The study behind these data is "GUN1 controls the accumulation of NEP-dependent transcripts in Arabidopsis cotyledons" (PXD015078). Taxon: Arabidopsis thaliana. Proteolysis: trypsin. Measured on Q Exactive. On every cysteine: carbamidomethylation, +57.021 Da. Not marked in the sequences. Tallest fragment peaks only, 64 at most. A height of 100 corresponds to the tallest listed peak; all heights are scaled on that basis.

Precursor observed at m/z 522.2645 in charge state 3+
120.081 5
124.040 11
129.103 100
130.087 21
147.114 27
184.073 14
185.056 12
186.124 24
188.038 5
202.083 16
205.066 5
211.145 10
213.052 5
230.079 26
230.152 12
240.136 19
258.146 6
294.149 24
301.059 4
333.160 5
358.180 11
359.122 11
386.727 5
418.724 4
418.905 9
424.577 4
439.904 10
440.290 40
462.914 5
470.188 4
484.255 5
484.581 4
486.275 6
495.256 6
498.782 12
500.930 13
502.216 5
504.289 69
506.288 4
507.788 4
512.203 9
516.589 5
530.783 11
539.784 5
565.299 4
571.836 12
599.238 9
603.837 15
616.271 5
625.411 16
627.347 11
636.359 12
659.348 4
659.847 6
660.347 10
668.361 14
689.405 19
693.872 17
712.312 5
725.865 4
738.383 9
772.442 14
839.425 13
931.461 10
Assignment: NDEKELM[Oxidation]GKPLM[Oxidation]K (firm)
Chemical formula: C65H113N17O23S2
Error: +5.1 ppm
Explained intensity: 70%
Precursor neutral mass: 1563.772 Da
Residues whose order the peaks leave open: E5-L6, G8-K9, P10-L11
Peaks accounted for:
* 129.103 = y1-H2O
* 130.087 = y1-NH3
* 147.114 = y1
* 202.083 = a2
* 213.052 = b2-NH3
* 230.079 = b2
* 230.152 = y2-CH4SO
* 294.149 = y2
* 333.160 = M[Oxidation]GK internal
* 358.180 = PLM[Oxidation] internal
* 359.122 = b3
* 386.727 = y7-CH4SO 2+
* 418.724 = y7 2+
* 440.290 = y4-CH4SO
* 470.188 = b4-NH3
* 486.275 = y4-H2O
* 500.930 = p-CH4SO 3+
* 502.216 = DEKE internal
* 504.289 = y4
* 507.788 = y9-CH4SO 2+
* 516.589 = p-NH3 3+
* 530.783 = y9-H2O 2+
* 539.784 = y9 2+
* 571.836 = y10-CH4SO 2+
* 599.238 = b5-NH3
* 603.837 = y10 2+
* 625.411 = y6-CH4SO
* 636.359 = y11-CH4SO 2+
* 659.348 = y11-H2O 2+
* 659.847 = y11-NH3 2+
* 668.361 = y11 2+
* 689.405 = y6
* 693.872 = y12-CH4SO 2+
* 712.312 = b6-NH3
* 725.865 = y12 2+
* 772.442 = y7-CH4SO